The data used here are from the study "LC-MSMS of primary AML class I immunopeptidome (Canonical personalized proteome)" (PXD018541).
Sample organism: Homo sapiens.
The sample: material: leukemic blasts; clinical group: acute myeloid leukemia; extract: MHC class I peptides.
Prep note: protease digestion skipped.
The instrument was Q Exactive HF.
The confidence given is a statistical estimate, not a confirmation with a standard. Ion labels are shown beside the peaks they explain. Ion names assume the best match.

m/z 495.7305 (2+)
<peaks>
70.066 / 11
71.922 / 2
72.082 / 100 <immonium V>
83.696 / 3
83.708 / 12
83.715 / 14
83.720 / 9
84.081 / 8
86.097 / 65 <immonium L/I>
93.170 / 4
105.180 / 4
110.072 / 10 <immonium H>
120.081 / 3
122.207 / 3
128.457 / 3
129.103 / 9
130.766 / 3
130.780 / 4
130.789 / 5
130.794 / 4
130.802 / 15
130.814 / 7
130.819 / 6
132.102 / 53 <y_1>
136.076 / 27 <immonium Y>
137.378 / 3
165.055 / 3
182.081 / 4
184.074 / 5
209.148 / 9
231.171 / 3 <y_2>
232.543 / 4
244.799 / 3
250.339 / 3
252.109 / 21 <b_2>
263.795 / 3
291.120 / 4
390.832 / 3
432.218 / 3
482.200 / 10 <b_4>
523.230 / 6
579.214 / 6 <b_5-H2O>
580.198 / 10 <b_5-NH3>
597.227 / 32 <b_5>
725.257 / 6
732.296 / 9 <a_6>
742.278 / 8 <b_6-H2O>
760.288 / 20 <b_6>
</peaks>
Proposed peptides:
  NHTEDYVL: 99%
Formula: C43H63N11O16
Calculated mass: 989.4454 Da
Explained intensity: 66%
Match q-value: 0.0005
Source protein: Cleavage stimulation factor subunit 1 (CSTF1, Q05048)
Taxon: Homo sapiens
Order not shown by the fragments: N1-H2, T3-E4